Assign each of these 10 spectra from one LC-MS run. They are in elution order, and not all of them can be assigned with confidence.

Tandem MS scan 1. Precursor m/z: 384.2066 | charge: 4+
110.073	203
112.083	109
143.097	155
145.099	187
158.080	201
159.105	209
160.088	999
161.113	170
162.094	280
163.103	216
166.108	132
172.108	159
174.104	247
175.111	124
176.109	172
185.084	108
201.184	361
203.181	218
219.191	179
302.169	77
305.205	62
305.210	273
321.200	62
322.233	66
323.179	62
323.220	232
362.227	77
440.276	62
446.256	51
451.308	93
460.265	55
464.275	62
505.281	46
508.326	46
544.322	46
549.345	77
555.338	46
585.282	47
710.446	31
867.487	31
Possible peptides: none found

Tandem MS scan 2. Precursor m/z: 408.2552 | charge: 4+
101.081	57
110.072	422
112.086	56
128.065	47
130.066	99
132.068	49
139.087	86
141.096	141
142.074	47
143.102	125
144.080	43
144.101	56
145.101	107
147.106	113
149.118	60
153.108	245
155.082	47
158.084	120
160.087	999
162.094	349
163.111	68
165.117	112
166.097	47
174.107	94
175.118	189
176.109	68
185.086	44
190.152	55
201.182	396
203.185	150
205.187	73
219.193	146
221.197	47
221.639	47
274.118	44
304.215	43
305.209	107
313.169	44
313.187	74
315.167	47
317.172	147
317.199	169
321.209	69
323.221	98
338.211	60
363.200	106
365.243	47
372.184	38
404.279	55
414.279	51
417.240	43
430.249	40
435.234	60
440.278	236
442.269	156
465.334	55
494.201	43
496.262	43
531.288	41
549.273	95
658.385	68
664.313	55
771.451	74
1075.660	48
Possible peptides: no reliable match

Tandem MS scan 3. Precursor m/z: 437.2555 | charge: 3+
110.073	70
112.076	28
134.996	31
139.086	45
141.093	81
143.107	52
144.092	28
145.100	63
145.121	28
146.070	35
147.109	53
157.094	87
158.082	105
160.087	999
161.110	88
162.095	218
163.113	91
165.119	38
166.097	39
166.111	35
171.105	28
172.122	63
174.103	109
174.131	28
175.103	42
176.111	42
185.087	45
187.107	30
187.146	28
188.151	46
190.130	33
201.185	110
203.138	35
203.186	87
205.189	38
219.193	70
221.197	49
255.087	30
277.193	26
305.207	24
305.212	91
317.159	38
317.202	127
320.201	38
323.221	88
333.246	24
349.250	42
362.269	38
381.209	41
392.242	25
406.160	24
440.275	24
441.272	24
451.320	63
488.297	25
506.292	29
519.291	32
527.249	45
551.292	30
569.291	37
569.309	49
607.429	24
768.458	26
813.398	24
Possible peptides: no confident match

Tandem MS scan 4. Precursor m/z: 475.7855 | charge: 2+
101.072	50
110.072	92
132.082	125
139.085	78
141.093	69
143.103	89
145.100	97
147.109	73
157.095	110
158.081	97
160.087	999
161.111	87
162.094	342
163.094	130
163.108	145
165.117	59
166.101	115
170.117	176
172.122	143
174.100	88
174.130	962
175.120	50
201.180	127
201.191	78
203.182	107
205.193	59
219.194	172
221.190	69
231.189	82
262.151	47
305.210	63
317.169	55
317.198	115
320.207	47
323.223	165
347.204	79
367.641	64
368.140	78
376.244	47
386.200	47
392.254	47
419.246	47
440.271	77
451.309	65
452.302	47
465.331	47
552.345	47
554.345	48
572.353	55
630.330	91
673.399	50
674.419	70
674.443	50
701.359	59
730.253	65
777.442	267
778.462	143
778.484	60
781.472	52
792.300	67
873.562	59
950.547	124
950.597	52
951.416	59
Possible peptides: unidentified

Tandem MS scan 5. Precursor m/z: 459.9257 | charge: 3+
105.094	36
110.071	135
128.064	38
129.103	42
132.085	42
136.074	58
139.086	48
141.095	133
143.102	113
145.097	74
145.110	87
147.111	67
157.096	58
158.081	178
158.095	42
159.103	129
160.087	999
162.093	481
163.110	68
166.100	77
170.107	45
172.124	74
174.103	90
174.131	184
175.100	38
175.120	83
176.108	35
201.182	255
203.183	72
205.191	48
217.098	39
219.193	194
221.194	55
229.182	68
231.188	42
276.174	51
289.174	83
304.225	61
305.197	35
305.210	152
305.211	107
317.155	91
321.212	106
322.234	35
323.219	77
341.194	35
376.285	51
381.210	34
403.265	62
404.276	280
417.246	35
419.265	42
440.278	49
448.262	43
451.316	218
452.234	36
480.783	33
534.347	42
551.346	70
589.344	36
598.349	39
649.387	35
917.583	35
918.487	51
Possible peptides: none found

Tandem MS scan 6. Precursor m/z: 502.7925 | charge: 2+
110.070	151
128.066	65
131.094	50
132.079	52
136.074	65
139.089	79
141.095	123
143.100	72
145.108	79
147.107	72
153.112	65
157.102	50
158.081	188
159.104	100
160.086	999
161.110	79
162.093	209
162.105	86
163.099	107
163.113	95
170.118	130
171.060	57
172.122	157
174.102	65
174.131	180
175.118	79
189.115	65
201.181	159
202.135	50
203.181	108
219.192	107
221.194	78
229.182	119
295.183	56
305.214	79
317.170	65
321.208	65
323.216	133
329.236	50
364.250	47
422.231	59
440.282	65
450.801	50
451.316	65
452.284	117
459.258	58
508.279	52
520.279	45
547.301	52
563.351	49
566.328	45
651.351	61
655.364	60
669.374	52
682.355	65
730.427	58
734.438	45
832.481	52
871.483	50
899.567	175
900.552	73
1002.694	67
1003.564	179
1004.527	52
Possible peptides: no confident match

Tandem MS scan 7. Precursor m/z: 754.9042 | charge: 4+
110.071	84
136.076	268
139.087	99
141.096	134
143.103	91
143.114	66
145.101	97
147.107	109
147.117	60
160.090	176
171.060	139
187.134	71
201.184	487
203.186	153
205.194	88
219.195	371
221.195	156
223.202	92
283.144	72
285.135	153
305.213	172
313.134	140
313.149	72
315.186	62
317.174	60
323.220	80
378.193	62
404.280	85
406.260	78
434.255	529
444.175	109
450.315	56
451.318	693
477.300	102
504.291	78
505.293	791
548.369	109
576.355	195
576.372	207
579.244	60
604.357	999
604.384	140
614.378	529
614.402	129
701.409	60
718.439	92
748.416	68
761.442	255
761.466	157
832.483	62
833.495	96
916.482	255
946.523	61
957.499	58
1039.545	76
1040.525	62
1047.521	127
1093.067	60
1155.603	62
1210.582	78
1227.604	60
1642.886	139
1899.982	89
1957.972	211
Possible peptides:
1. [iTRAQ8plex]-ATVK[iTRAQ8plex]DENDNVFQSQAFYK[iTRAQ8plex]: 85%
Mods: an iTRAQ 8-plex tag on the N-terminus, an iTRAQ 8-plex tag on K4 and an iTRAQ 8-plex tag on K18
Formula: C114[13C]21H210N33[15N]3O41
Residues whose order the peaks leave open: A1-T2, K4-Q14
Ions assigned:
- y1, 451.318
- y2, 614.378
- y3, 761.442
- y4, 832.483
- b2, 477.300
- b3, 576.372
- b14++, 1093.067
- a3, 548.369
- imm. Y, 136.076
- cleaved tag, 305.213

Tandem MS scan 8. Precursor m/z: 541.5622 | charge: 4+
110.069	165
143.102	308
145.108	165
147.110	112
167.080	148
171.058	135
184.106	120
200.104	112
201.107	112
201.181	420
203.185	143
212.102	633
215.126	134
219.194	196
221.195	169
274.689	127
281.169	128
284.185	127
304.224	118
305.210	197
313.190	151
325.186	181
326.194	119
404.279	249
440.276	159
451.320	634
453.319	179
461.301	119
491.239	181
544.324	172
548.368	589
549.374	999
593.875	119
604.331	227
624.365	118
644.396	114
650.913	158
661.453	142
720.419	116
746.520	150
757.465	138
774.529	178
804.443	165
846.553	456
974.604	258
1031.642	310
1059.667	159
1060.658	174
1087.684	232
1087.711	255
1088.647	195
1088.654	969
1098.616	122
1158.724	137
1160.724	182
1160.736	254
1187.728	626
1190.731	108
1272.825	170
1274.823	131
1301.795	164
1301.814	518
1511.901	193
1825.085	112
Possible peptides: no reliable match

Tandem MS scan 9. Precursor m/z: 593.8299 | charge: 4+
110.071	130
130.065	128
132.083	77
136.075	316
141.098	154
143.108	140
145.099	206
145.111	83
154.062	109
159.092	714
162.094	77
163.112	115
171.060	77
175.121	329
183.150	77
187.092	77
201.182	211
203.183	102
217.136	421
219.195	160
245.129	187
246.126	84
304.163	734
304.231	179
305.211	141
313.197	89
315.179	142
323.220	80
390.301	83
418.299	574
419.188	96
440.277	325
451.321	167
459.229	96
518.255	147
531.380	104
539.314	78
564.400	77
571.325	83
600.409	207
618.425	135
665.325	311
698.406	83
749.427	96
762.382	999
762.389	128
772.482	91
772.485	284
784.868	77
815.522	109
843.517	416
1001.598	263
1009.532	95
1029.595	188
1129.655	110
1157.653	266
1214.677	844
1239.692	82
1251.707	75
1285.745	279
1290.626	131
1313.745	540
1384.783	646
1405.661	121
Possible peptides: unknown

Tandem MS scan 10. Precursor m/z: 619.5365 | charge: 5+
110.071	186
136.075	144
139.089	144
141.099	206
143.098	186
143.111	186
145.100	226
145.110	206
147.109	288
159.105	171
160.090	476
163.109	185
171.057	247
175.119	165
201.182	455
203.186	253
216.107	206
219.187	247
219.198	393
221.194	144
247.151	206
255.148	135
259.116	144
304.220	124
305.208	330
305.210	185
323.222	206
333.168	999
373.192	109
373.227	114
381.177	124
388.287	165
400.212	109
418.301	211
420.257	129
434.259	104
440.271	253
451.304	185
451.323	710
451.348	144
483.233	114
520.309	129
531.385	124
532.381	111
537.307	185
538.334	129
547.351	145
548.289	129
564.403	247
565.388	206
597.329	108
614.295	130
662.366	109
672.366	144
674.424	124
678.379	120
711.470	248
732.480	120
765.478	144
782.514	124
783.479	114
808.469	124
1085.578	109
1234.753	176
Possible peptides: not identified

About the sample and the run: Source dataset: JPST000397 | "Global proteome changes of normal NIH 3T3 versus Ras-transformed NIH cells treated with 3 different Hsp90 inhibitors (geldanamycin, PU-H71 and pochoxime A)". The sample was obtained from Mus musculus. Peptides were produced with trypsin as the protease. Spectrometer: TripleTOF 5600.